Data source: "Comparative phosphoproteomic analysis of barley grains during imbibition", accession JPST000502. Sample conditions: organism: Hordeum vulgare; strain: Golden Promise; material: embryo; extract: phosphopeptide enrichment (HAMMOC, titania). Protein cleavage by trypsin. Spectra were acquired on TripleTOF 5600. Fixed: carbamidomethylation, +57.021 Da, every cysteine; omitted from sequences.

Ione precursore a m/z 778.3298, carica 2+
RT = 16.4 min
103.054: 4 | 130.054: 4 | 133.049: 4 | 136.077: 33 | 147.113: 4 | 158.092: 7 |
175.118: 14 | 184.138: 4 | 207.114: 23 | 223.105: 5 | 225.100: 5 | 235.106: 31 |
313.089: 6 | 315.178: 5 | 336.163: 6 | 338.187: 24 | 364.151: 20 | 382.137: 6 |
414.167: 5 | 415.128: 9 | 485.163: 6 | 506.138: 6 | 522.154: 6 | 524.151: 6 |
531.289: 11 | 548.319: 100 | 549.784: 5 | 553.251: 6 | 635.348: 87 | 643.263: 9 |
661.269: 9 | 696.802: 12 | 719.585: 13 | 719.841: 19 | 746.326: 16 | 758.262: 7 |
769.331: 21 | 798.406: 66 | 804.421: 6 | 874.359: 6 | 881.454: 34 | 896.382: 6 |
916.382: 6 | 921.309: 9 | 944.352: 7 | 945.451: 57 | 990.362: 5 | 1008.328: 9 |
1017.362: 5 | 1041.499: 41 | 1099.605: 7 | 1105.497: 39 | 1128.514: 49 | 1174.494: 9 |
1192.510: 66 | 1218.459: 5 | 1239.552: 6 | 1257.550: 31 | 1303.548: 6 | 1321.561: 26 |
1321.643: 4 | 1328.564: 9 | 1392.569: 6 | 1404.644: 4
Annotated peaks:
175.118: y1 +R
338.187: y2 +Y
548.319: y4 +PI
635.348: y5 +S
798.406: y6 +Y
945.451: y7 +M[Oxidation]
1105.497: y8 +C
553.251: y8²⁺
1192.510: y9 +S
1321.561: y10 +E
661.269: y10²⁺
1392.569: y11 +A
696.802: y11²⁺
235.106: b2 +YA
364.151: b3 +E
758.262: b6 +SCM[Oxidation]
921.309: b7 +Y
1008.328: b8 +S
1218.459: b10 +PI
158.092: y1-NH3
531.289: y4-NH3
881.454: y7-CH4SO
1128.514: y9-CH4SO
1174.494: y9-H2O
1257.550: y10-CH4SO
1303.548: y10-H2O
207.114: a2
746.326: p-CH4SO²⁺
769.331: p-H2O²⁺
136.077: imm Y
Rank 1: YAESCM[Oxidation]YSPIYR (secure)
Mods: oxidation on M6; Elemental formula: C68H98N16O22S2; Explained intensity: 77%; Measured neutral mass: 1554.645 Da; Residues whose order the peaks leave open: P9-I10